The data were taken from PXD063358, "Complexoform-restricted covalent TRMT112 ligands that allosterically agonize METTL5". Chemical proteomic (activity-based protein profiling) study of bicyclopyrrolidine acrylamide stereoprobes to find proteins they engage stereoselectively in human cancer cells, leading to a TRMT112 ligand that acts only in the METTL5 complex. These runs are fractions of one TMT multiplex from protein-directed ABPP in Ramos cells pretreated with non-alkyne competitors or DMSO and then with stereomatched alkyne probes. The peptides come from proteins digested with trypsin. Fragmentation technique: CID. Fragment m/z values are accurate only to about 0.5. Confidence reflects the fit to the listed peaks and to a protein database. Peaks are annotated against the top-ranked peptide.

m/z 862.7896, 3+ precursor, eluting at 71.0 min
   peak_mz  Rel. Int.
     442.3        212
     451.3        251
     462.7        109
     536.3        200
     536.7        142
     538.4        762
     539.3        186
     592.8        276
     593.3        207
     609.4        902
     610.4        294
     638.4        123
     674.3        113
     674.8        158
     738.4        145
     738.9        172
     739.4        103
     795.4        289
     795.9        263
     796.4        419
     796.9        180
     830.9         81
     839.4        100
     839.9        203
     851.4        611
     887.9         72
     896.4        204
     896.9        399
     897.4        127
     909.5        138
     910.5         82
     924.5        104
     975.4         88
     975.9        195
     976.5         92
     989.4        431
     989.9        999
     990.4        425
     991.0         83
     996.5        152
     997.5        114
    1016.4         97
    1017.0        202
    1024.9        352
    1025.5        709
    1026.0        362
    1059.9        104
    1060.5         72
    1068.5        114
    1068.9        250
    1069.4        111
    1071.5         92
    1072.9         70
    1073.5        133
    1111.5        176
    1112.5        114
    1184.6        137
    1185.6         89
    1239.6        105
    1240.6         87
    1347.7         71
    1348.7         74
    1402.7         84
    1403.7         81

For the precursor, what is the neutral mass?
2585.347 Da. Working: subtract the proton mass 1.00728 from the m/z, then multiply by 3.

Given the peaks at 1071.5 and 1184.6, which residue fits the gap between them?
Between the peaks lies a gap of 113.1, matching leucine or isoleucine (L/I), for which the residue mass is 113.1.

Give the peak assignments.
451.3 → y1
538.4 → y2
609.4 → y3
795.4 → y4
909.5 → y5
996.5 → y6
1111.5 → y7
1239.6 → y8
1402.7 → y9
1072.9 → y16++
442.3 → b1
638.4 → b3
462.7 → b6++
1071.5 → b7
536.3 → b7++
1184.6 → b8
592.8 → b8++
1347.7 → b9
674.8 → b9++
738.9 → b10++
795.9 → b11++
839.9 → b12++
896.9 → b13++
989.9 → b14++
1025.5 → b15++
1068.5 → b16++
1060.5 → b16-NH3++
924.5 → b6 or y13++
910.5 → y5 isotope
997.5 → y6 isotope
1112.5 → y7 isotope
1185.6 → b8 isotope
1240.6 → y8 isotope
1348.7 → b9 isotope
1403.7 → y9 isotope

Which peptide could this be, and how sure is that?
[TMTpro]-HPVTGQFLYQDSNWASK[TMTpro]
Estimated probability: 0.99
Other contenders: n/a

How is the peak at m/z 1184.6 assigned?
The peak at m/z 1184.6 is b8: the first 8 residues (HPVTGQFL), charge 1+.